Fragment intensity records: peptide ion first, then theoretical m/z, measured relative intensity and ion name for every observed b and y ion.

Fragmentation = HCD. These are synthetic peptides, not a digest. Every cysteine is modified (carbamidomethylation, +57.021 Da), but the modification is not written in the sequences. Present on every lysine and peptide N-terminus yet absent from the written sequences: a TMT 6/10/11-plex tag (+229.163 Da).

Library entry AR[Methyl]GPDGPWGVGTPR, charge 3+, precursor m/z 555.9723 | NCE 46
175.119 24 y1
236.166 10 b2^2+
264.676 6 b3^2+
272.172 25 y2
301.207 14 b1
313.203 4 b4^2+
370.716 100 b5^2+
373.219 3 y3
399.227 17 b6^2+
430.241 20 y4
447.753 15 b7^2+
471.324 2 b2
529.309 9 y5
540.793 8 b8^2+
569.304 33 b9^2+
586.331 40 y6
618.838 2 b10^2+
647.349 2 b11^2+
740.425 13 b5
772.410 16 y7
797.447 8 b6
869.463 5 y8
926.484 19 y9
1041.511 2 y10
1137.600 3 b9
1195.585 2 y12

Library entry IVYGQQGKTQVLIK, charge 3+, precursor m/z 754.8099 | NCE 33
343.254 100 b1
376.276 74 y1
442.323 54 b2
489.360 39 y2
602.444 54 y3
605.386 32 b3
644.442 10 y7^2+
662.407 11 b4
666.906 52 b8^2+
672.953 30 y8^2+
701.512 26 y4
717.429 33 b9^2+
736.982 17 y9^2+
781.459 55 b10^2+
790.466 14 b5
801.011 11 y10^2+
829.522 55 y11^2+
830.993 50 b11^2+
887.535 52 b12^2+
911.054 81 y12^2+
930.619 20 y6
944.077 35 b13^2+
960.588 94 y13^2+

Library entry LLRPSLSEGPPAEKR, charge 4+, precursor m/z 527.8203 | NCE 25
175.119 7 y1
266.692 100 y2^2+
306.723 23 b3^2+
343.254 2 b1
455.308 1 b6^2+
456.338 2 b2
463.785 4 y6^2+
492.295 43 y7^2+
498.824 2 b7^2+
499.614 6 y12^3+
556.817 4 y8^2+
563.345 32 b8^2+
589.342 3 y14^3+
591.856 24 b9^2+
600.333 20 y9^2+
640.382 3 b10^2+
645.387 20 b14^3+
656.875 5 y10^2+
700.391 2 y11^2+
724.427 5 b12^2+
748.917 21 y12^2+
788.948 62 b13^2+

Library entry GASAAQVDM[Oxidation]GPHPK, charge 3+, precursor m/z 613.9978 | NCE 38
237.168 1 y2^2+
287.192 2 b1
305.697 6 y3^2+
354.224 6 y4^2+
358.229 2 b2
376.276 9 y1
382.734 9 y5^2+
445.261 5 b3
456.252 11 y6^2+
473.328 100 y2
513.766 1 y7^2+
516.298 16 b4
587.335 24 b5
610.387 5 y3
684.332 2 b12^2+
707.440 5 y4
715.394 22 b6
764.462 5 y5
814.462 5 b7
929.489 20 b8
1133.546 2 b10